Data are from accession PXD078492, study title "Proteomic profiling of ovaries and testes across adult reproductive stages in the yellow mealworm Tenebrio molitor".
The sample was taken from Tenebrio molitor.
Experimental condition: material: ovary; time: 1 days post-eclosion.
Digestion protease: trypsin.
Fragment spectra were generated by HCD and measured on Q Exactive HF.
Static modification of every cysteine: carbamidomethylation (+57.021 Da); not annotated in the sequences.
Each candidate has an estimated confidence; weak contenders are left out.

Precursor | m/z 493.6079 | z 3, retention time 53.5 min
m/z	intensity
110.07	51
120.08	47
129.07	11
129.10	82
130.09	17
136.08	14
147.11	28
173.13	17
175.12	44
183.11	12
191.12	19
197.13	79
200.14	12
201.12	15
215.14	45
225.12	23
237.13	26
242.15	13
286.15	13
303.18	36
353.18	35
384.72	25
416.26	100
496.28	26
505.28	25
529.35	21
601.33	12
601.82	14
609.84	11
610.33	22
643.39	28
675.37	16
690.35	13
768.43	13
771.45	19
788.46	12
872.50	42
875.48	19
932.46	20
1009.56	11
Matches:
- ELQVHTQNILQR | confident
Modified residues: none
Chemical formula: C63H107N21O20
Error: +1.2 ppm
Backbone bonds with an ion: 8 of 11
Organism: Tenebrio molitor
Observed mass: 1477.802 Da
Annotated peaks: [(416.26, "y3"), (110.07, "immonium H"), (215.14, "a2"), (175.12, "y1"), (872.50, "y7"), (303.18, "y2"), (353.18, "b3-H2O"), (643.39, "y5"), (496.28, "y8-H2O++"), (237.13, "int. VH"), (505.28, "y8++"), (225.12, "b2-H2O"), (610.33, "y10-NH3++"), (529.35, "y4"), (932.46, "b8-H2O"), (771.45, "y6"), (242.15, "int. LQ"), (286.15, "y2-NH3"), (690.35, "b6-H2O"), (1009.56, "y8"), (609.84, "y10-H2O++")]